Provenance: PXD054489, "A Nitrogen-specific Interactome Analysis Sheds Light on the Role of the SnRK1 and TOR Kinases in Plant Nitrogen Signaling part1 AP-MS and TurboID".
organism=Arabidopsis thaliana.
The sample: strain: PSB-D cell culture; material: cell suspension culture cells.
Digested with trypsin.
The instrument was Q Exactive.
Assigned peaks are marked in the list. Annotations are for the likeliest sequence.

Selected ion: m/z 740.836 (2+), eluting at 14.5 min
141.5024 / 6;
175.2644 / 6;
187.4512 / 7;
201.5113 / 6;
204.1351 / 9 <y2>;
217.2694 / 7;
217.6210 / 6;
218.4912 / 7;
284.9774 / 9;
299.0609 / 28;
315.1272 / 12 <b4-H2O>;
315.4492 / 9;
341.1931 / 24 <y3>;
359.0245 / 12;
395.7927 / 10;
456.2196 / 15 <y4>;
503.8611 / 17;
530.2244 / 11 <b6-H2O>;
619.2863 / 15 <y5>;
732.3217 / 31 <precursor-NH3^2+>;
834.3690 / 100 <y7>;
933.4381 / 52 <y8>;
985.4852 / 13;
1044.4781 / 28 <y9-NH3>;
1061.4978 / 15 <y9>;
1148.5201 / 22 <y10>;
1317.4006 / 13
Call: TGSSSQVSQYDHGK (99%)
Mods: none; Share of listed intensity explained: 68%; Bonds covered: 8 of 13; Neutral mass: 1479.657 Da; Order not fixed by the main ion series: T1-S4, S8-Q9, G13-K14